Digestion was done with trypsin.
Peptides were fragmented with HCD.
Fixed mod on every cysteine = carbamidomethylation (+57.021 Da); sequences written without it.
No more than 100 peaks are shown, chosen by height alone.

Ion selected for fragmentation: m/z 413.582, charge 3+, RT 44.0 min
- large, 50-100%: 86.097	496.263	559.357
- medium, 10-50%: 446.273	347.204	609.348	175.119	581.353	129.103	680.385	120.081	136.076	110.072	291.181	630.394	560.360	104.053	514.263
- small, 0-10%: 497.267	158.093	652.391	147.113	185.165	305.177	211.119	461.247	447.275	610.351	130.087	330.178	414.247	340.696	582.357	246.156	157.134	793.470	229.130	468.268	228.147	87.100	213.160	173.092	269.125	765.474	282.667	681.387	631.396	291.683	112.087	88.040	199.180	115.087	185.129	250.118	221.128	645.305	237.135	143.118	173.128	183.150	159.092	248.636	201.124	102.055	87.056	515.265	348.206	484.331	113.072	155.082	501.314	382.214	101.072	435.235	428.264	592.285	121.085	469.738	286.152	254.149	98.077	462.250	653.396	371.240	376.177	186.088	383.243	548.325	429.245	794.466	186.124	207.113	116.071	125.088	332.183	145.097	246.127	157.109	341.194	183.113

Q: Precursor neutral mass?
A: First m/z − 1.00728, then × 3: 1237.724 Da.

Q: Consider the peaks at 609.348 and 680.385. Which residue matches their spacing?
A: Difference 71.037, in line with alanine (A) (residue mass 71.037).

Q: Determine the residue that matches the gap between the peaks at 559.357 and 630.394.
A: Gap: 71.037 | Match: alanine (A) | Residue mass: 71.037

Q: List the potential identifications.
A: ARPGNIALVTAR, firm

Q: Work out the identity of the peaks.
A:
y1 175.119
y2 246.156
y3 347.204
y4 446.273
y5 559.357
y6 630.394
b2 228.147
b5 496.263
b5^2 248.636
b6 609.348
b6^2 305.177
b7 680.385
b7^2 340.696
b8 793.470
y1-H2O 157.109
y1-NH3 158.093
y2-NH3 229.130
y3-NH3 330.178
y4-H2O 428.264
y4-NH3 429.245
b2-NH3 211.119
b7-NH3^2 332.183
a5 468.268
a6 581.353
a7 652.391
a8 765.474
int TA-CO 145.097
int PG 155.082
int IA-CO 157.134
int TA 173.092
int VT-CO 173.128
int VT-H2O 183.113
int IA 185.129
int LV-CO 185.165
int VT 201.124
int LV 213.160
int PGN 269.125
immonium L/I 86.097
immonium N 87.056
immonium R-NH3 112.087
immonium L/I 13C 87.100
b7^2 13C 341.194
y3 13C 348.206
y4 13C 447.275
b5 13C 497.267
y5 13C 560.360
a6 13C 582.357
b6 13C 610.351
y6 13C 631.396
a7 13C 653.396
b7 13C 681.387
b8 13C 794.466

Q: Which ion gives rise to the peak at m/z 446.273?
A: It is y4 at m/z 446.273: the last 4 residues (VTAR), charge 1+.